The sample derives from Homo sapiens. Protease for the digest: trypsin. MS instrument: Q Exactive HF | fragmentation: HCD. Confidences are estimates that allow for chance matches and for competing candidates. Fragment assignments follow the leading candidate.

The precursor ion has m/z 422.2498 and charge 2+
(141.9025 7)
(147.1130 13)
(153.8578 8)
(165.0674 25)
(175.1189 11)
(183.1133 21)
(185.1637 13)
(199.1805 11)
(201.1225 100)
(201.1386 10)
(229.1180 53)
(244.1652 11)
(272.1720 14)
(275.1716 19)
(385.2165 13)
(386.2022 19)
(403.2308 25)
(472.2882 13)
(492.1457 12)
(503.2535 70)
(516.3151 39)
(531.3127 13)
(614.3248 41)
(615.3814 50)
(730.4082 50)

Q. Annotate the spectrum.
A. y1 147.11; a2 201.12; b2 229.12; y3 275.17; y4-H2O 385.22; y4-NH3 386.20; y4 403.23; y5 516.32; y6 615.38; y7 730.41

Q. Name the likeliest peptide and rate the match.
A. LDVIQAGK
Probability correct: 99%

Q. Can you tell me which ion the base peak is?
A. The ion at m/z 201.1225 is a2, corresponding to the first 2 residues (LD), charge 1+, minus CO.

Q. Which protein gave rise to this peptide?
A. DnaJ homolog subfamily C member 8 (DNAJC8, O75937), residues 120 to 127.